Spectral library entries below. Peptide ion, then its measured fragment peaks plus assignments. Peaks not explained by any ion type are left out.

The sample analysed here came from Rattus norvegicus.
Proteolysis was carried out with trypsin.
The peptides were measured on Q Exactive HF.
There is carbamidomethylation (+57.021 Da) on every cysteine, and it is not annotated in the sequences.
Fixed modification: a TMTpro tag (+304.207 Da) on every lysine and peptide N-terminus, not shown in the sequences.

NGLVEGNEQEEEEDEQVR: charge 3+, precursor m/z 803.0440
mz[172.071] = 45 (int. GN)
mz[175.119] = 213 (y1)
mz[226.082] = 40 (int. NE-H2O)
mz[229.118] = 48 (int. VE)
mz[240.098] = 86 (int. EQ-H2O)
mz[241.082] = 112 (int. EE-H2O)
mz[244.093] = 49 (int. NE)
mz[258.108] = 77 (int. EQ)
mz[259.092] = 52 (int. EE)
mz[274.187] = 87 (y2)
mz[283.104] = 88 (int. EGN-H2O)
mz[301.114] = 94 (int. EGN)
mz[305.214] = 42 (intact tag)
mz[402.246] = 120 (y3)
mz[419.257] = 95 (b1)
mz[430.156] = 42 (int. EGNE)
mz[476.278] = 318 (b2)
mz[531.288] = 280 (y4)
mz[561.368] = 210 (a3)
mz[589.362] = 999 (b3)
mz[646.315] = 249 (y5)
mz[660.436] = 88 (a4)
mz[688.431] = 914 (b4)
mz[757.347] = 61 (y6-H2O)
mz[775.357] = 336 (y6)
mz[789.478] = 47 (a5)
mz[817.473] = 500 (b5)
mz[874.495] = 220 (b6)
mz[886.388] = 103 (y7-H2O)
mz[904.400] = 417 (y7)
mz[988.536] = 185 (b7)
mz[1015.431] = 155 (y8-H2O)
mz[1033.442] = 503 (y8)
mz[1089.585] = 43 (a8)
mz[1117.580] = 319 (b8)
mz[1144.473] = 164 (y9-H2O)
mz[1162.485] = 514 (y9)
mz[1228.613] = 38 (b9-NH3)
mz[1272.533] = 99 (y10-H2O)
mz[1273.521] = 165 (y10-NH3)
mz[1290.544] = 197 (y10)
mz[1357.657] = 38 (b10-NH3)
mz[1401.573] = 53 (y11-H2O)
mz[1419.585] = 68 (y11)
mz[1590.647] = 52 (y13)
Chance of being right: 99%

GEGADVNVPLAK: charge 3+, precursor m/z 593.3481
mz[183.149] = 186 (int. PL-CO)
mz[186.124] = 25 (int. VN-CO)
mz[211.144] = 81 (int. PL)
mz[214.119] = 44 (int. VN)
mz[244.093] = 23 (int. GAD)
mz[282.181] = 20 (int. PLA)
mz[305.214] = 70 (intact tag)
mz[362.236] = 25 (b1)
mz[451.320] = 231 (y1)
mz[491.279] = 76 (b2)
mz[522.357] = 450 (y2)
mz[548.300] = 95 (b3)
mz[591.343] = 27 (a4)
mz[619.337] = 156 (b4)
mz[635.441] = 196 (y3)
mz[732.494] = 776 (y4)
mz[734.364] = 999 (b5)
mz[805.438] = 29 (a6)
mz[833.432] = 257 (b6)
mz[919.479] = 61 (a7)
mz[947.475] = 511 (b7)
mz[1018.549] = 36 (a8)
mz[1046.542] = 115 (b8)
Chance of being right: 99%

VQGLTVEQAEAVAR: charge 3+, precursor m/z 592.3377
mz[143.118] = 65 (int. GL-CO)
mz[158.092] = 38 (y1-NH3)
mz[171.113] = 23 (int. GL)
mz[173.128] = 165 (int. TV-CO)
mz[175.119] = 198 (y1)
mz[183.076] = 23 (int. AE-H2O)
mz[197.128] = 27 (int. LT-H2O)
mz[201.087] = 84 (int. AE)
mz[201.123] = 102 (int. TV)
mz[215.139] = 27 (int. LT)
mz[229.118] = 76 (int. VE)
mz[229.129] = 79 (y2-NH3)
mz[240.098] = 99 (int. EQ-H2O)
mz[246.156] = 115 (y2)
mz[254.150] = 120 (int. GLT-H2O)
mz[258.108] = 37 (int. EQ)
mz[272.124] = 66 (int. AEA)
mz[272.160] = 30 (int. GLT)
mz[305.214] = 46 (intact tag)
mz[311.135] = 50 (int. EQA-H2O)
mz[328.198] = 31 (y3-NH3)
mz[329.146] = 39 (int. EQA)
mz[345.224] = 85 (y3)
mz[376.288] = 71 (a1)
mz[404.283] = 380 (b1)
mz[416.261] = 291 (y4)
mz[527.294] = 37 (y5-H2O)
mz[532.341] = 400 (b2)
mz[545.304] = 333 (y5)
mz[572.335] = 35 (b3-NH3)
mz[589.362] = 999 (b3)
mz[616.341] = 588 (y6)
mz[674.452] = 149 (a4)
mz[702.447] = 452 (b4)
mz[726.388] = 135 (y7-H2O)
mz[727.373] = 149 (y7-NH3)
mz[744.399] = 552 (y7)
mz[775.501] = 28 (a5)
mz[785.484] = 705 (b5-H2O)
mz[803.494] = 713 (b5)
mz[855.428] = 177 (y8-H2O)
mz[873.442] = 799 (y8)
mz[884.552] = 122 (b6-H2O)
mz[902.564] = 70 (b6)
mz[972.510] = 280 (y9)
mz[1031.606] = 68 (b7)
mz[1073.559] = 227 (y10)
Chance of being right: 99%

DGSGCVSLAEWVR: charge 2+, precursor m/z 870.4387
mz[159.092] = 35 (imm(W))
mz[175.119] = 79 (y1)
mz[257.160] = 16 (y2-NH3)
mz[305.214] = 33 (intact tag)
mz[420.241] = 60 (b1)
mz[443.241] = 16 (y3-NH3)
mz[460.267] = 57 (y3)
mz[564.296] = 14 (b3)
mz[660.345] = 15 (y5)
mz[773.431] = 13 (y6)
mz[781.347] = 34 (b5)
mz[860.464] = 30 (y7)
mz[880.414] = 31 (b6)
mz[949.436] = 36 (b7-H2O)
mz[967.441] = 24 (b7)
mz[1062.520] = 27 (b8-H2O)
mz[1080.531] = 23 (b8)
mz[1119.566] = 11 (y9)
mz[1176.584] = 28 (y10)
mz[1280.612] = 62 (b10)
mz[1320.637] = 279 (y12)
mz[1739.870] = 999 (precursor)
Chance of being right: 99%